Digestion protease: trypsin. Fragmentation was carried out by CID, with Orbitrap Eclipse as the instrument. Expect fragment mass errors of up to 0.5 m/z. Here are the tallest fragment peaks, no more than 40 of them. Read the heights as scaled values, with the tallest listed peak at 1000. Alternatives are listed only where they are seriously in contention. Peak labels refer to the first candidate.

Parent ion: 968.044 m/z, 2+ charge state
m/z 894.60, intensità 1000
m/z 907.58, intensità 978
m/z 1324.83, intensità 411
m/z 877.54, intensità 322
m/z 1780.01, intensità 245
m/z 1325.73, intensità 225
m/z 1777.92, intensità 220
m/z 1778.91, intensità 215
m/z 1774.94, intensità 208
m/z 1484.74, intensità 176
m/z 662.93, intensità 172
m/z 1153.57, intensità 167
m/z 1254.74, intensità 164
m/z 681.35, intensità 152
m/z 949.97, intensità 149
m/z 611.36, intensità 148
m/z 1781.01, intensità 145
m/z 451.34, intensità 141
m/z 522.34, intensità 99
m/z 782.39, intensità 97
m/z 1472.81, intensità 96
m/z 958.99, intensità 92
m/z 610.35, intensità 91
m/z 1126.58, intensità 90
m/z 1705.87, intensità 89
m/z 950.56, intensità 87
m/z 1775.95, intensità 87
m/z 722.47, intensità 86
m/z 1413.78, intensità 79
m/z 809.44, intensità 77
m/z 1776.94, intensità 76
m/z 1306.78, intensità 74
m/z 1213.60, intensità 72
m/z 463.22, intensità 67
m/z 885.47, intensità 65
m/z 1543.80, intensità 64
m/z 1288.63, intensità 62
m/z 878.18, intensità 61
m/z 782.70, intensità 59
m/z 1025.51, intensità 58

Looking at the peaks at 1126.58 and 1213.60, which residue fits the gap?
They sit 87.02 apart, and that matches serine (S) (residue mass 87.03).

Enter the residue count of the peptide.
It contains 13 residues.

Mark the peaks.
- y1, 451.34
- y2, 522.34
- y4, 722.47
- y5, 809.44
- y8, 1153.57
- y9, 1254.74
- y10, 1325.73
- y11, 1472.81
- y12, 1543.80
- b2, 463.22
- b3, 610.35
- b4, 681.35
- b5, 782.39
- b7, 1025.51
- b8, 1126.58
- b9, 1213.60
- b11, 1413.78
- b12, 1484.74
- y7-NH3 or b6-H2O, 950.56
- parent-H2O++, 958.99

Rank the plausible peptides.
[+304.2071]-SAFATWGTSSLAK[+304.2071]
ID confidence: very strong, 99%

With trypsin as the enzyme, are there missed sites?
Zero missed sites.

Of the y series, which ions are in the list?
y1, y2, y4, y5, y8, y9, y10, y11 and y12.

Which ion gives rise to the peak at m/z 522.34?
For m/z 522.34, the assignment is y2: the last 2 residues (AK), charge 1+.